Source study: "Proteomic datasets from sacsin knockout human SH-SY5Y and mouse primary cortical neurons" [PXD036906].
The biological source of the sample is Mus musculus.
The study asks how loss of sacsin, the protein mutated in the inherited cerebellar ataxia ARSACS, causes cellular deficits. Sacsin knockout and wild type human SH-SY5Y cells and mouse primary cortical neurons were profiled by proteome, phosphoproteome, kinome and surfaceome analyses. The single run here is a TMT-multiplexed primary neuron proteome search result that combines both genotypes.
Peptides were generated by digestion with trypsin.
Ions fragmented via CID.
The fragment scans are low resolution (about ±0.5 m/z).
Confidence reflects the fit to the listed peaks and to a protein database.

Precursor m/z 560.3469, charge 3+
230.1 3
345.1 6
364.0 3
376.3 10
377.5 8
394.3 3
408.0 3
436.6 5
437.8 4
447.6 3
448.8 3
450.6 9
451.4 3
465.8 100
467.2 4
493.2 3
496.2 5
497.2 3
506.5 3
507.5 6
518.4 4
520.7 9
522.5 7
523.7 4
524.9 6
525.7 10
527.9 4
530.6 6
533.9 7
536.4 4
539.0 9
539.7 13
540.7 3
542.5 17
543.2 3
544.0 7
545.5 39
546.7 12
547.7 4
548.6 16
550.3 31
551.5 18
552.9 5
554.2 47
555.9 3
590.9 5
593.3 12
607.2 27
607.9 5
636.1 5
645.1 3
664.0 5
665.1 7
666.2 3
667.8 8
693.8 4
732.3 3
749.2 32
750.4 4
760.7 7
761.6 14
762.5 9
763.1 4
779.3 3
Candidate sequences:
* (tmt)-DK(tmt)IDIGLPPPR [75%]
Measured neutral mass: 1678.019 Da
Fragment annotation: 345.1 b1, 465.8 b4(2+), 607.2 b7(2+), 749.2 y7, 750.4 y7 13C